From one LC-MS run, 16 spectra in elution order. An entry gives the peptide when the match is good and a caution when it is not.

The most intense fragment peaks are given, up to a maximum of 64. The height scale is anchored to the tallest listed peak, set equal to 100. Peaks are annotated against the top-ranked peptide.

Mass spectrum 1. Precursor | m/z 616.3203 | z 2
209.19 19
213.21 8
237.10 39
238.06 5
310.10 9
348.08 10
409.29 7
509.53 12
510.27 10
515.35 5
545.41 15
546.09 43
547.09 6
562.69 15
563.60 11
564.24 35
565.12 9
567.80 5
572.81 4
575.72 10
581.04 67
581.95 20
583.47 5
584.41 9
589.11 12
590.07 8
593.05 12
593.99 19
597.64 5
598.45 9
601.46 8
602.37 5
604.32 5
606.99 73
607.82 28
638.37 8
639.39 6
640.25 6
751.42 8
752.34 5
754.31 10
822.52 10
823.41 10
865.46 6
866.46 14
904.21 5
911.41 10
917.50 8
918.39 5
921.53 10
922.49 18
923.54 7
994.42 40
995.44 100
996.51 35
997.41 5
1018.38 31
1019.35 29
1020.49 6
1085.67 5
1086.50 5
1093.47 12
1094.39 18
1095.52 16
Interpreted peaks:
- a(2), 209.19
- b(2), 237.10
- y(2), 310.10
- b(3)-H2O, 348.08
- y(3), 409.29
- precursor-H2O²⁺, 606.99
- y(5), 638.37
- y(6), 751.42
- y(6)+i, 752.34
- b(7), 823.41
- y(7), 866.46
- b(8), 922.49
- b(8)+i, 923.54
- y(8), 995.44
- y(8)+i, 996.51
- b(9), 1085.67
- y(9), 1094.39
- y(9)+i, 1095.52
Proposed sequence: HVEN(deam)ITQVYK - 55%; else HVENITQ(deam)VYK - 40%
The peaks do not settle the modification site.

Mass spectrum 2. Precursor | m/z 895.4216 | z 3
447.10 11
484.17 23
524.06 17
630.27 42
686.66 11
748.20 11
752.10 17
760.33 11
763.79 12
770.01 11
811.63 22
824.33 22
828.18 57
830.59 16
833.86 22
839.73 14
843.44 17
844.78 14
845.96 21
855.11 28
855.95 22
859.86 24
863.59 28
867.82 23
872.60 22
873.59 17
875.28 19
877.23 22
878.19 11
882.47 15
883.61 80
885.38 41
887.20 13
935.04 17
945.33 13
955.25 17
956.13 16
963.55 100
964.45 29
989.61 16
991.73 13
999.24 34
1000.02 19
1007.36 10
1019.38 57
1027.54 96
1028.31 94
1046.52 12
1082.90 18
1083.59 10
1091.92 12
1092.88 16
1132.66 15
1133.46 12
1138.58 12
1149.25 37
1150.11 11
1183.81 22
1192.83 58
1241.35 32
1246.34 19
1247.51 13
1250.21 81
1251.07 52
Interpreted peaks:
- b(6), 630.27
- y(15)²⁺, 770.01
- y(16)²⁺ or y(25)³⁺, 833.86
- y(18)²⁺, 935.04
- y(19)²⁺, 963.55
- y(20)²⁺, 999.24
- y(21)²⁺, 1027.54
- b(23)²⁺ or y(22)²⁺, 1091.92
- y(23)²⁺, 1149.25
- y(24)²⁺, 1192.83
- y(25)²⁺, 1250.21
Proposed sequence: ALDSNEGAGTTQTYNDGGSGDGNIIKK at M+1 - 90%
Formula: C109H175N33O46 | Protein match: Ig-like domain-containing protein (PTZ04_20525, A0ABT5UUK4) | Position in protein: 501-527 | Residues the ladder does not order: A1-L2, N5-E6, T10-Q12, T13-K27

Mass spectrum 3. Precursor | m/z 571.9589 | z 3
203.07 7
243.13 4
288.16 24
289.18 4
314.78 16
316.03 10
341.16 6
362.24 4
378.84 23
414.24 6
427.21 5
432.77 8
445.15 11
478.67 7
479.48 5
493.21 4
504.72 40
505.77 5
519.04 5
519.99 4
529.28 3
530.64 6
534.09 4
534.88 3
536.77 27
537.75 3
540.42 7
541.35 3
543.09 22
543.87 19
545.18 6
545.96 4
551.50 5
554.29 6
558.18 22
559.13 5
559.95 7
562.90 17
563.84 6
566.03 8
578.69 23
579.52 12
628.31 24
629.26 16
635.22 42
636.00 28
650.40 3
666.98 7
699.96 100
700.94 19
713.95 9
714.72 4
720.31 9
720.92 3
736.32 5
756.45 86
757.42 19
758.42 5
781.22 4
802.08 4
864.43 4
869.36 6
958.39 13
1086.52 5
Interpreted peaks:
- b(2), 203.07
- y(2), 288.16
- y(5)²⁺, 314.78
- b(3), 316.03
- y(6)²⁺, 378.84
- y(7)²⁺, 414.24
- b(4)-H2O, 427.21
- b(4), 445.15
- y(8)²⁺, 478.67
- y(13)³⁺, 504.72
- y(14)³⁺ or y(9)²⁺, 543.09
- b(5), 558.18
- b(5)+i, 559.13
- precursor-H2O³⁺, 566.03
- y(10)²⁺, 578.69
- y(5), 628.31
- y(11)²⁺, 635.22
- y(12)²⁺, 699.96
- b(13)²⁺, 713.95
- y(6) or y(13)²⁺, 756.45
- b(8)-H2O, 869.36
- b(9), 958.39
- b(10), 1086.52
Proposed sequence: SDIEIAQ(deam)EAKPQDIR - 98%
Formula: C72H120N20O28 | Protein match: Formate--tetrahydrofolate ligase (fhs, A0AAC9QSG9) | Position in protein: 5-19 | Residues the ladder does not order: S1-D2, A6-Q7, P11-D13, I14-R15

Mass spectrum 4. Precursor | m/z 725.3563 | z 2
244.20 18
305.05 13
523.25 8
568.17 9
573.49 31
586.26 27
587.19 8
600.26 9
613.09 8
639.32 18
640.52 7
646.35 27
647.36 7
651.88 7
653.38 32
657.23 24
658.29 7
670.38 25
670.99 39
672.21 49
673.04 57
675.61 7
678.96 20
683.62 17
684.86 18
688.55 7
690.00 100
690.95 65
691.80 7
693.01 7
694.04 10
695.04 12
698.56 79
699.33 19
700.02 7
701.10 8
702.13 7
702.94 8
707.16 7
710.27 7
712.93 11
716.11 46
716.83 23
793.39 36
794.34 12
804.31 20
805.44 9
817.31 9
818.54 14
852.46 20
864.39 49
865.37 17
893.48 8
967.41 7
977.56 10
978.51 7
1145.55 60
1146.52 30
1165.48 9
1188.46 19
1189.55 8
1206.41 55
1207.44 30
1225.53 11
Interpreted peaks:
- y(2), 244.20
- b(3), 305.05
- b(6)-H2O, 568.17
- y(11)²⁺, 573.49
- b(6), 586.26
- b(6)+i, 587.19
- b(7)-H2O, 639.32
- y(6), 646.35
- y(6)+i, 647.36
- y(12)²⁺, 653.38
- b(7), 657.23
- b(7)+i, 658.29
- precursor-H2O²⁺, 716.11
- y(7), 793.39
- y(7)+i, 794.34
- b(8), 804.31
- b(8)+i, 805.44
- y(8), 864.39
- y(8)+i, 865.37
- y(9), 977.56
- y(9)+i, 978.51
- y(11), 1145.55
- y(11)+i, 1146.52
- b(12)-H2O, 1188.46
- b(12)-H2O+i, 1189.55
- b(12), 1206.41
- b(12)+i, 1207.44
Proposed sequence: SGC(cam)PALAFN(deam)STVPK - 95%
Formula: C63H100N16O21S | Residues the ladder does not order: S1-G2, P4-A5, N9-V12, P13-K14

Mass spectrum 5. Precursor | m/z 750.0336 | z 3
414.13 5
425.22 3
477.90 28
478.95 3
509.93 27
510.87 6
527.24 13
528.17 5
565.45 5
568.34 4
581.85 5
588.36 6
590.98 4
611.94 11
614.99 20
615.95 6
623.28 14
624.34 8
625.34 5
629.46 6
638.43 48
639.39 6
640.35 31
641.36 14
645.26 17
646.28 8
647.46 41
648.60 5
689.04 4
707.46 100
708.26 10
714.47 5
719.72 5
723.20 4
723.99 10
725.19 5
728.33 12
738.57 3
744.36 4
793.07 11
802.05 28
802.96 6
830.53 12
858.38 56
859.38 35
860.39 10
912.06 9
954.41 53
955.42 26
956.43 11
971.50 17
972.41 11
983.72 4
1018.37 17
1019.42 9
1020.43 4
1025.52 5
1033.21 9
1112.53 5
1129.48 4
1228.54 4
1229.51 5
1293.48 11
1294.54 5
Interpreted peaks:
- y(3), 425.22
- y(8)²⁺, 477.90
- y(4), 588.36
- b(10)²⁺, 611.94
- b(11)-H2O²⁺, 638.43
- y(5), 645.26
- y(5)+i, 646.28
- b(11)²⁺, 647.46
- y(6), 744.36
- b(14)-H2O²⁺, 793.07
- b(14)²⁺, 802.05
- b(15)²⁺, 830.53
- b(16)²⁺, 912.06
- y(8), 954.41
- y(8)+i, 955.42
- y(9), 1025.52
- y(10), 1112.53
- b(11), 1293.48
- b(11)+i, 1294.54
Proposed sequence: TRIDVYEEESAPLVGYYDK at M+1 - 90%
Formula: C101H151N23O35 | Protein match: Adenylate kinase (adk, A0AAC9QT25) | Position in protein: 170-188 | Residues the ladder does not order: T1-E9, P12-L13, Y17-K19

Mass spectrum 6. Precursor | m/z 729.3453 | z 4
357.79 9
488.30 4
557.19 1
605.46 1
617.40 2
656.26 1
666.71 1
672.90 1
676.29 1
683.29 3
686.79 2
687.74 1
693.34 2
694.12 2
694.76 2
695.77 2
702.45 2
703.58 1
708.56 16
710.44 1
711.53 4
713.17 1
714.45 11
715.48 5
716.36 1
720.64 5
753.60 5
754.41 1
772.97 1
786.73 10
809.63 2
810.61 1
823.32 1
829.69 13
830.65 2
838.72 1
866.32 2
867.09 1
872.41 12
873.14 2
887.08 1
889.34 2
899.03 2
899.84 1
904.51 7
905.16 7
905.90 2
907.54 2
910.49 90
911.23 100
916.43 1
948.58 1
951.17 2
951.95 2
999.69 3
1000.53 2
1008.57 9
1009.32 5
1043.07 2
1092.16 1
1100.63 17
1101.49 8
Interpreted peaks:
- y(6)²⁺, 357.79
- y(4), 488.30
- y(5), 617.40
- y(6), 714.45
- y(6)+i, 715.48
- y(21)³⁺ or y(14)-H2O²⁺, 786.73
- y(23)³⁺, 872.41
- y(24)³⁺, 910.49
- b(18)²⁺, 999.69
- b(19)²⁺, 1043.07
- b(10) or b(20)²⁺, 1100.63
Proposed sequence: AIDQEVVTLMHSTHM(ox)GC(cam)ASDPESILR at M+1 - 80%; else AIDQEVVTLM(ox)HSTHMGC(cam)ASDPESILR at M+1 - 15%
The peaks do not settle the modification site.

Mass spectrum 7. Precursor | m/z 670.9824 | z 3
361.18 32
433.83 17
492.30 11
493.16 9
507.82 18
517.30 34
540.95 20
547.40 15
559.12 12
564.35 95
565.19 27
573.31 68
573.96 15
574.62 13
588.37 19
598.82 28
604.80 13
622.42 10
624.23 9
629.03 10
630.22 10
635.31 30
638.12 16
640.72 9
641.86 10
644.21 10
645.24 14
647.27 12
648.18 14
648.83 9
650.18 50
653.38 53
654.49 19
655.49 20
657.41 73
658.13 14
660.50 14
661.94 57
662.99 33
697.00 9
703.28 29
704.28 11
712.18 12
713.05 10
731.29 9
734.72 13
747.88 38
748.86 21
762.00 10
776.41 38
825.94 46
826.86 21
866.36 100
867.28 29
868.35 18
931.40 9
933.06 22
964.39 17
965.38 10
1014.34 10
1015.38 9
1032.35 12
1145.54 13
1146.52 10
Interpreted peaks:
- y(3), 361.18
- y(8)²⁺, 433.83
- b(9)-H2O²⁺, 507.82
- y(5), 517.30
- y(10)²⁺, 540.95
- b(10)-H2O²⁺, 564.35
- b(10)²⁺, 573.31
- y(6), 588.37
- y(12)²⁺, 640.72
- b(6), 731.29
- b(13)²⁺, 747.88
- b(14)²⁺, 776.41
- b(15)²⁺, 825.94
- y(8), 866.36
- y(8)+i, 867.28
- b(8), 931.40
- b(17)²⁺, 933.06
- b(9), 1032.35
- b(10), 1145.54
- b(10)+i, 1146.52
Proposed sequence: LDVDQC(cam)AETIYN(deam)AGVDVK - 90%
Formula: C85H135N21O33S | Protein match: G5 domain-containing protein (B2M23_10575, A0AAC9W3D7) | Position in protein: 117-134 | Residues the ladder does not order: L1-C6, A7-E8, Y11-N12, D16-V17

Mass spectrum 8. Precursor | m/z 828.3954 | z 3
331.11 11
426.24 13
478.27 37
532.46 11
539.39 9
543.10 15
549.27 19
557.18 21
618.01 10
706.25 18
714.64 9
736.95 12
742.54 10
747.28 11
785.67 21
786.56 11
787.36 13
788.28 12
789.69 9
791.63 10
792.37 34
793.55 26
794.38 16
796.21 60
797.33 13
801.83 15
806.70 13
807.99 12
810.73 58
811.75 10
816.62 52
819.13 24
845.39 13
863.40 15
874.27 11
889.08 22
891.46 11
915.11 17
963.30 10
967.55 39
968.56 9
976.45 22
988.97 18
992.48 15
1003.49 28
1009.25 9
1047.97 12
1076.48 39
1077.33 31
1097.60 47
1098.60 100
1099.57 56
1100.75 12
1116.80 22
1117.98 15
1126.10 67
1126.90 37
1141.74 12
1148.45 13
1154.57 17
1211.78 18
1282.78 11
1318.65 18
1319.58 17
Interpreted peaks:
- y(3), 331.11
- y(4), 478.27
- y(10)²⁺, 532.46
- y(5), 549.27
- b(5), 706.25
- b(13)-H2O²⁺, 736.95
- y(7), 792.37
- y(15)²⁺, 796.21
- b(14)²⁺, 810.73
- y(8)-H2O, 845.39
- y(8), 863.40
- y(17)²⁺, 889.08
- b(7), 891.46
- b(17)²⁺, 967.55
- y(9), 992.48
- b(19)²⁺, 1076.48
- b(20)²⁺, 1126.10
- b(9), 1148.45
- b(21)²⁺, 1154.57
- b(11), 1318.65
- b(11)+i, 1319.58
Proposed sequence: WNEIYGQQEGITAEANEAFVGR at M+1 - 99%
Formula: C109H160N30O37 | Protein match: Ribosomal protein uS12 methylthiotransferase RimO (rimO, A0AAC9QWS1) | Position in protein: 359-380 | Residues the ladder does not order: W1-Y5, G6-Q7, Q8-E9, G10-I11, N16-E17

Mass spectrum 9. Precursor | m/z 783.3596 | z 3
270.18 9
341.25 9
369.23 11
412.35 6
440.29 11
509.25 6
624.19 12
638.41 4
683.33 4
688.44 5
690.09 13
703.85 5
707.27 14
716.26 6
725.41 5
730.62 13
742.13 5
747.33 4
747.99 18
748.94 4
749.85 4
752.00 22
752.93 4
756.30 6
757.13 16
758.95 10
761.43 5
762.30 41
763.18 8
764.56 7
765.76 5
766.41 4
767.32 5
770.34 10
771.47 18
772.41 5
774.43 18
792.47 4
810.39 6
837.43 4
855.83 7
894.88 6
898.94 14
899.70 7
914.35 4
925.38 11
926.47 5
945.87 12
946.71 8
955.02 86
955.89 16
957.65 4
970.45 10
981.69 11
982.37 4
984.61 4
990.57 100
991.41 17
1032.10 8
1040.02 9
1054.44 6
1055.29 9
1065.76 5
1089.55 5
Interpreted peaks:
- b(3), 270.18
- a(4), 341.25
- b(4), 369.23
- b(5), 440.29
- y(4), 509.25
- y(5), 624.19
- b(7), 638.41
- y(11)²⁺, 690.09
- a(8), 725.41
- y(14)²⁺, 855.83
- y(7), 925.38
- y(7)+i, 926.47
- y(16)-H2O²⁺, 945.87
- y(16)²⁺, 955.02
- b(10), 970.45
- y(17)²⁺, 990.57
- y(18)²⁺, 1040.02
- y(8), 1054.44
- y(19)²⁺, 1089.55
Proposed sequence: GLVVAPTN(deam)GC(cam)PNLEDWDGNYR - 75%; else GLVVAPTNGC(cam)PN(deam)LEDWDGNYR - 20%
The peaks do not settle the modification site.
Protein match: Trimethylamine methyltransferase (B2M23_02255, A0AAC9QRJ9) | Position in protein: 89-109

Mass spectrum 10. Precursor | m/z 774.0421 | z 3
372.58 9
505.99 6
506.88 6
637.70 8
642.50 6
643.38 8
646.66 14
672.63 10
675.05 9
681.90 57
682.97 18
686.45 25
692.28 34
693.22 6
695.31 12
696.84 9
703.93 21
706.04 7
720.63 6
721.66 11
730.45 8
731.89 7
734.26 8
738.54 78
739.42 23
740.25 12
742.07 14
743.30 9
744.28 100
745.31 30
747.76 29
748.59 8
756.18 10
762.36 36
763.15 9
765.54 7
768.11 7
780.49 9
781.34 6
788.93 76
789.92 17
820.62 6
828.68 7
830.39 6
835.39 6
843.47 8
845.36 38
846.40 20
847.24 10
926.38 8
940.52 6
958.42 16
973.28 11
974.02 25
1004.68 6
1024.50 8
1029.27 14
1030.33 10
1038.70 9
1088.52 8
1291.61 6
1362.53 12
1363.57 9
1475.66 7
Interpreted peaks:
- y(7)²⁺, 372.58
- b(11)²⁺ or y(12)²⁺, 646.66
- b(12)-H2O²⁺, 672.63
- b(12)²⁺, 681.90
- y(13)-H2O²⁺, 730.45
- b(13)²⁺, 738.54
- y(7), 744.28
- y(7)+i, 745.31
- precursor-H2O³⁺, 768.11
- b(14)²⁺, 788.93
- y(15)-H2O²⁺, 830.39
- y(8), 845.36
- y(8)+i, 846.40
- y(9), 958.42
- b(9), 1029.27
- b(9)+i, 1030.33
- b(12), 1362.53
- b(12)+i, 1363.57
- b(13), 1475.66
Proposed sequence: LDQN(deam)GNVTWYVALTPEQADGK - 65%; else LDQNGN(deam)VTWYVALTPEQADGK - 15%; else anything else - 20%
The peaks do not settle the modification site.

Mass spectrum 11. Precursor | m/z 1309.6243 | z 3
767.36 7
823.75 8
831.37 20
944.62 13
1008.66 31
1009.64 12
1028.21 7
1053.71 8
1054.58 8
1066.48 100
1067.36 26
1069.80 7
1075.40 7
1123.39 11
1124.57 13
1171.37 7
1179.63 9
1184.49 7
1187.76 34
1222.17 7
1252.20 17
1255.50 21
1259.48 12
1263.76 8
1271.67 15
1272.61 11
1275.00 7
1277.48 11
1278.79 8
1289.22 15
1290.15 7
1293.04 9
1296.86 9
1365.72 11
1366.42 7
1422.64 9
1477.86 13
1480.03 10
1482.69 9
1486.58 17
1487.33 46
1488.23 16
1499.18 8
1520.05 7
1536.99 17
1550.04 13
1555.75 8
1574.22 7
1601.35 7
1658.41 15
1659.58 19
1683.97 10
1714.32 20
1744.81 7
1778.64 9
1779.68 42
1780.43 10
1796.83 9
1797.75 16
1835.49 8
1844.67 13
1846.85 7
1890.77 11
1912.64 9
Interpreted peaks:
- y(16)²⁺, 823.75
- y(9), 831.37
- y(18)²⁺, 944.62
- y(19)²⁺, 1008.66
- y(20)²⁺, 1066.48
- y(11), 1075.40
- b(10)-H2O, 1179.63
- b(22)-H2O²⁺, 1289.22
- y(25)²⁺, 1365.72
- y(27)-H2O²⁺, 1477.86
- y(27)²⁺, 1486.58
- y(30)²⁺, 1658.41
- b(14), 1683.97
- b(15)-NH3, 1779.68
- b(15), 1796.83
- b(34)²⁺, 1890.77
Proposed sequence: IQEIQDEVNQDIEELNEELEALQ(deam)KEDGEAVADAAK - 40%; else IQEIQDEVNQDIEELN(deam)EELEALQKEDGEAVADAAK - 40%; else anything else - 20%
The peaks do not settle the modification site.

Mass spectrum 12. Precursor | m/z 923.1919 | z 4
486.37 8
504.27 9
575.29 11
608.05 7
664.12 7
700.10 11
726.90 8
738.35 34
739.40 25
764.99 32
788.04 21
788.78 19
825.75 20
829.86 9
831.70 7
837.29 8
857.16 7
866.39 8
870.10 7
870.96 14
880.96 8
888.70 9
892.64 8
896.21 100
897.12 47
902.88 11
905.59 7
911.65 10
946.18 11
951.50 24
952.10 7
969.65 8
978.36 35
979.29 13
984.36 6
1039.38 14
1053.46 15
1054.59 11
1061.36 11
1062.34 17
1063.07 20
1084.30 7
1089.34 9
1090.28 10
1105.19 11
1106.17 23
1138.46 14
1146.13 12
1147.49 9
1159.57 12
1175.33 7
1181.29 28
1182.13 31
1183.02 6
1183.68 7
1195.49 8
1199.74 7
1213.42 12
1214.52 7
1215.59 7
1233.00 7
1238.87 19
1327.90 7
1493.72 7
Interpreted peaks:
- y(4), 504.27
- y(5), 575.29
- b(19)³⁺, 726.90
- y(6), 738.35
- y(7), 837.29
- y(9), 1053.46
- y(9)+i, 1054.59
- b(18)²⁺, 1061.36
- b(28)³⁺, 1062.34
- b(19)²⁺, 1089.34
- b(30)³⁺, 1138.46
- b(20)²⁺, 1146.13
- b(31)³⁺ or b(21)²⁺, 1181.29
- y(10)-H2O, 1195.49
- y(10), 1213.42
- y(10)+i, 1214.52
- y(13)-NH3, 1493.72
Proposed sequence: DRDYVASVENELKPM(ox)LEDGIAIC(cam)DTVYAEVEK at M+2 - 80%; else DRDYVASVEN(deam)ELKPM(ox)LEDGIAIC(cam)DTVYAEVEK at M+1 - 10%
Deamidation and a 13C precursor both add about 1 Da.

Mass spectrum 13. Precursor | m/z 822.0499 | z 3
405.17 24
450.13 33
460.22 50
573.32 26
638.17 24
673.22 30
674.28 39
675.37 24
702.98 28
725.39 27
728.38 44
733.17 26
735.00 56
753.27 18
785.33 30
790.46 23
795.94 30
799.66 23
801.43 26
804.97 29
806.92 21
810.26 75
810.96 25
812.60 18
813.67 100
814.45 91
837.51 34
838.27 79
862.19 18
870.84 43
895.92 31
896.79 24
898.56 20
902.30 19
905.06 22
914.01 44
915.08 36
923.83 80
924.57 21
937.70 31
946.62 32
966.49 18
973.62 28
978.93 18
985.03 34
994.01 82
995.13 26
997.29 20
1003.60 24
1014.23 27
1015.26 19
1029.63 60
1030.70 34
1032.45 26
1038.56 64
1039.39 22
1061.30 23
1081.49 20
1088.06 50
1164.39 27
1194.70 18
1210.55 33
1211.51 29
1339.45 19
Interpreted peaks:
- y(4), 460.22
- y(5), 573.32
- b(5), 638.17
- y(6), 674.28
- b(6), 725.39
- y(12)²⁺, 735.00
- y(13)²⁺, 785.33
- y(14)²⁺, 813.67
- y(7), 837.51
- b(7), 838.27
- y(15)²⁺, 870.84
- b(15)²⁺, 895.92
- y(16)-H2O²⁺, 905.06
- y(16)²⁺, 914.01
- b(16)²⁺, 946.62
- y(8), 966.49
- b(17)-H2O²⁺, 994.01
- b(18)-H2O²⁺, 1029.63
- b(18)²⁺, 1038.56
- y(18)²⁺, 1061.30
- b(19)²⁺, 1088.06
Proposed sequence: EVDFFSIGTNDLC(cam)Q(deam)YTLAVDR - 50%; else EVDFFSIGTN(deam)DLC(cam)QYTLAVDR - 45%
The peaks do not settle the modification site.

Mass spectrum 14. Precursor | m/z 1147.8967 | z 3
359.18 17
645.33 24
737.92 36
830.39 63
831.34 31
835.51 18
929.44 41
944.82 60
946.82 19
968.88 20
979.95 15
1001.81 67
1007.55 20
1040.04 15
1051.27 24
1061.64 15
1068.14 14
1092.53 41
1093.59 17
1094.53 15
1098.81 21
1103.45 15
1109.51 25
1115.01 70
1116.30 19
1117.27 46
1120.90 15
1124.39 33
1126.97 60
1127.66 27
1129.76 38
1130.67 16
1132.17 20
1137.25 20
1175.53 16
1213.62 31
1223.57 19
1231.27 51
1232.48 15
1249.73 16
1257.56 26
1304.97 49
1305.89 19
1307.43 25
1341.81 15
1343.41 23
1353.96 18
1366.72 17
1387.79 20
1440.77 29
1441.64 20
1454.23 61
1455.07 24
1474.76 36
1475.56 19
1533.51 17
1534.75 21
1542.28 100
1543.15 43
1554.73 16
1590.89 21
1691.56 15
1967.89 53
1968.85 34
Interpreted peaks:
- y(3), 359.18
- y(13)²⁺, 737.92
- y(7), 830.39
- y(7)+i, 831.34
- y(8), 929.44
- y(17)²⁺, 944.82
- y(18)²⁺, 1001.81
- y(19)²⁺, 1051.27
- y(9), 1092.53
- y(9)+i, 1093.59
- b(9)-NH3, 1109.51
- y(20)²⁺, 1115.01
- b(20)-H2O²⁺, 1117.27
- b(21)²⁺, 1175.53
- b(10), 1213.62
- y(22)²⁺, 1223.57
- b(22)²⁺, 1257.56
- y(23)²⁺, 1304.97
- b(12), 1440.77
- b(12)+i, 1441.64
- y(13), 1474.76
- y(13)+i, 1475.56
- b(27)-H2O²⁺, 1533.51
- b(27)²⁺, 1542.28
- b(28)-H2O²⁺, 1590.89
- b(17), 1967.89
- b(17)+i, 1968.85
Proposed sequence: YISELEVYESQVLNNGEPSVVYVWN(deam)AVDPK - 95%
Formula: C157H233N35O52 | Residues the ladder does not order: Y1-V7, E9-S10, N14-E17, P18-V21, W24-V27, D28-K30

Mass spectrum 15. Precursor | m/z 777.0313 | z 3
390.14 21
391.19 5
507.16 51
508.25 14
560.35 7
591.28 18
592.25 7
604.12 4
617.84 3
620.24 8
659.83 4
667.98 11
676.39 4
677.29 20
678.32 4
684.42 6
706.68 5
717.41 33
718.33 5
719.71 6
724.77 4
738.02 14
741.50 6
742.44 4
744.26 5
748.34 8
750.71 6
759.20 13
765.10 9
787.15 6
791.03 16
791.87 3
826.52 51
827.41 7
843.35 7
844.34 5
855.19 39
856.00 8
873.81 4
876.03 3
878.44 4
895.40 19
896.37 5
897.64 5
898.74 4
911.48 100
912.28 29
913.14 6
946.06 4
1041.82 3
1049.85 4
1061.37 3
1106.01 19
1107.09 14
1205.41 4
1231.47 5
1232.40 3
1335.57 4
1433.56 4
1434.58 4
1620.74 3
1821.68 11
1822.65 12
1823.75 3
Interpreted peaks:
- b(3), 391.19
- y(4), 507.16
- y(4)+i, 508.25
- b(5), 591.28
- b(5)+i, 592.25
- y(5), 620.24
- b(11)²⁺, 667.98
- y(6), 677.29
- y(6)+i, 678.32
- b(12)²⁺, 717.41
- y(7), 748.34
- b(13)²⁺, 791.03
- b(14)²⁺, 826.52
- b(15)²⁺, 855.19
- y(8), 895.40
- y(8)+i, 896.37
- b(16)²⁺, 911.48
- b(19)²⁺, 1106.01
- b(10), 1205.41
- b(12), 1433.56
- b(16), 1821.68
- b(16)+i, 1822.65
Proposed sequence: IYNAEPEEMQEVFAGIPYEV at M+1 - 90%
Formula: C106H154N22O35S | Protein match: Uncharacterized protein (B2M23_12825, A0A0U3FE28) | Position in protein: 57-76 | Residues the ladder does not order: I1-N3, A4-E5, P6-Q10, P17-E19

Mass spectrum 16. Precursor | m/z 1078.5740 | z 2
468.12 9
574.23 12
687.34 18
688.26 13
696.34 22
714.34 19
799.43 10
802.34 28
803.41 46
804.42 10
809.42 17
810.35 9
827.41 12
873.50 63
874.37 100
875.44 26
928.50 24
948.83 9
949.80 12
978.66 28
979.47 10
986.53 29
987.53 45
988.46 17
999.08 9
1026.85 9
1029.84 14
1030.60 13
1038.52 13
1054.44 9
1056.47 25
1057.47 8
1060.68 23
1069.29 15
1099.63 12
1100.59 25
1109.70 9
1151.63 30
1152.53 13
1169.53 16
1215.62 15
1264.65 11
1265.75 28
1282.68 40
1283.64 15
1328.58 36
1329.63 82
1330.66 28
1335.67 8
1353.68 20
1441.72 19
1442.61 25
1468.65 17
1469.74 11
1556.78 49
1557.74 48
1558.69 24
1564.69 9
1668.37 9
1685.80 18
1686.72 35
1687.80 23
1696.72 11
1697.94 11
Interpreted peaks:
- b(7)-H2O, 696.34
- b(7), 714.34
- a(8), 799.43
- y(7), 803.41
- y(7)+i, 804.42
- b(8)-H2O, 809.42
- b(8)-H2O+i, 810.35
- b(8), 827.41
- y(8), 874.37
- y(8)+i, 875.44
- y(18)²⁺, 978.66
- y(9), 987.53
- y(9)+i, 988.46
- b(10)-H2O, 1038.52
- b(10), 1056.47
- b(10)+i, 1057.47
- y(10), 1100.59
- b(11)-H2O, 1151.63
- b(11), 1169.53
- y(11), 1215.62
- b(12)-H2O, 1264.65
- b(12), 1282.68
- b(12)+i, 1283.64
- y(12), 1329.63
- y(12)+i, 1330.66
- b(13)-H2O, 1335.67
- b(13), 1353.68
- y(13), 1442.61
- b(14), 1468.65
- b(14)+i, 1469.74
- y(14), 1557.74
- y(14)+i, 1558.69
- b(15)-NH3, 1564.69
- y(15), 1686.72
- y(15)+i, 1687.80
- b(16), 1696.72
Proposed sequence: LSVGLEDINDLIADLDQ(deam)ALK - 70%; else anything else - 30%

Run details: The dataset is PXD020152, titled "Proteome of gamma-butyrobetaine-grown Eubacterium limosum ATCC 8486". Organism: Eubacterium limosum. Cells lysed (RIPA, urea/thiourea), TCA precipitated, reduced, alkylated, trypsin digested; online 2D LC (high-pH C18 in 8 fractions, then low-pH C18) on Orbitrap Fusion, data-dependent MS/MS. Sample details: strain: ATCC 8486; genome: CP019962.1; material: cells; treatment: gamma-butyrobetaine as growth substrate; dose: 50 mM; medium: defined anaerobic low salt medium. Proteins were digested with trypsin. Which instrument? Orbitrap Fusion. Fragment tolerance: 0.5 m/z.